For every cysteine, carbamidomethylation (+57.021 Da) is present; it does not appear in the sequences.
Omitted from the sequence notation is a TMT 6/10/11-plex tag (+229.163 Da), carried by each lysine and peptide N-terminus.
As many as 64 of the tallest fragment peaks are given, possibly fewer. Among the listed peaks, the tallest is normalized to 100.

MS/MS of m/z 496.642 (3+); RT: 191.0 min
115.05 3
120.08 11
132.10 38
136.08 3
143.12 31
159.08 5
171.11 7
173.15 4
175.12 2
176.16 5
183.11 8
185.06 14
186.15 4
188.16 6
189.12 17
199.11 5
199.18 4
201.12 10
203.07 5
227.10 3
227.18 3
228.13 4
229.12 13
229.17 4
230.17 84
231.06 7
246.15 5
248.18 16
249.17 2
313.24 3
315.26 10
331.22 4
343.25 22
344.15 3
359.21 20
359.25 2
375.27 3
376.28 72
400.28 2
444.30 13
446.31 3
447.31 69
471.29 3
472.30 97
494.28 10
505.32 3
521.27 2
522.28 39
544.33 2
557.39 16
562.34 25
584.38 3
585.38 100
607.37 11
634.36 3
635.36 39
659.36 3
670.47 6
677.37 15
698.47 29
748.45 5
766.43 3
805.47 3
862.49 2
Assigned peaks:
376.28 y1+
447.31 y2+
562.34 y3+
677.37 y4+
343.25 b1+
472.30 b2+
585.38 b3+
698.47 b4+
359.25 y1-NH3+
544.33 y3-H2O+
659.36 y4-H2O+
315.26 a1+
444.30 a2+
557.39 a3+
670.47 a4+
199.18 internal-LI-CO
201.12 internal-ID-CO
203.07 internal-DD-CO
227.18 internal-LI
229.12 internal-ID
231.06 internal-DD
344.15 internal-IDD
230.17 cleaved tag
Best candidate: LELIIDDAK (confidence 99%)
Monoisotopic mass: 1486.9012 Da
Backbone bonds with an ion: 8 of 8
Precursor neutral mass: 1486.904 Da
Residues the ladder does not order: none

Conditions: The sample analysed here came from Emiliania huxleyi. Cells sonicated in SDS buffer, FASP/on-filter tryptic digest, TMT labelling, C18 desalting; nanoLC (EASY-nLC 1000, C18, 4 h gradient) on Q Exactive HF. Protease: trypsin. The instrument was Q Exactive HF, and the fragmentation method was HCD.